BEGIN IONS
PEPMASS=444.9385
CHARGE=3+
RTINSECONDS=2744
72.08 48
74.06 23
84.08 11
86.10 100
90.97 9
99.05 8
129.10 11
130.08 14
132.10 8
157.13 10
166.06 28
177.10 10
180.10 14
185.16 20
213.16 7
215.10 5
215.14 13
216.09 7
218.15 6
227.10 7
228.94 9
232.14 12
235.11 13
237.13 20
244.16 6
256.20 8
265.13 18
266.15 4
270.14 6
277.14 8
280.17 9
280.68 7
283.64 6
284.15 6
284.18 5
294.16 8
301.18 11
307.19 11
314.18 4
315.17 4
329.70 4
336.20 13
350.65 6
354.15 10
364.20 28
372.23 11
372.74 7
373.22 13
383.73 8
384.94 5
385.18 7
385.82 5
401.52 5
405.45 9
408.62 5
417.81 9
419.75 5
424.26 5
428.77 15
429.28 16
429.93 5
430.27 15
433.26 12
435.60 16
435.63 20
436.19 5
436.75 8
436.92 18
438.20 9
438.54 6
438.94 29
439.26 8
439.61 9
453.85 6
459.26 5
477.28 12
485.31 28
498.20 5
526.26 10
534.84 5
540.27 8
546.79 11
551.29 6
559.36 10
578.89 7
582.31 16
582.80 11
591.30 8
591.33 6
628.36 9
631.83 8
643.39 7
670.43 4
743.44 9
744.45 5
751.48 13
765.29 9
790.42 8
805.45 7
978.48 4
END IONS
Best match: [Formyl]-HVVLITNVKPGK
Match probability: 0.85
Explained intensity: 41%; From protein: Putative methionine--tRNA ligase (L484_011249, W9RLU8); Location: 274-285
Peak labels: 74.06: y1^2; 301.18: y3; 429.28: y4; 743.44: y7; 372.23: y7^2; 428.77: y8^2; 485.31: y9^2; 534.84: y10^2; 166.06: b1; 265.13: b2; 364.20: b3; 477.28: b4; 805.45: b7; 129.10: y1-H2O; 419.75: y8-H2O^2; 459.26: b4-H2O; 237.13: a2; 336.20: a3; 438.94: precursor-H2O^3; 439.26: precursor-NH3^3; 315.17: int(TNV); 72.08: immonium V; 86.10: immonium L/I

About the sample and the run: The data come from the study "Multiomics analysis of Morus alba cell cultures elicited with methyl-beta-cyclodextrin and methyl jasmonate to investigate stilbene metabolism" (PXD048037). Taxonomy: Morus alba. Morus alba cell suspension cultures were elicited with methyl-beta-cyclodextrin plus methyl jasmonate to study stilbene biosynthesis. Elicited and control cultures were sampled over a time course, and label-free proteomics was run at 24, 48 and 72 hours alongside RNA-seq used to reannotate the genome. Sample conditions: material: suspension culture cells; extract: total protein, phenol extraction, tryptic digest; time: 24 h. Digest: trypsin. Precursors were fragmented using CID; instrument: 6550 iFunnel Q-TOF LC/MS.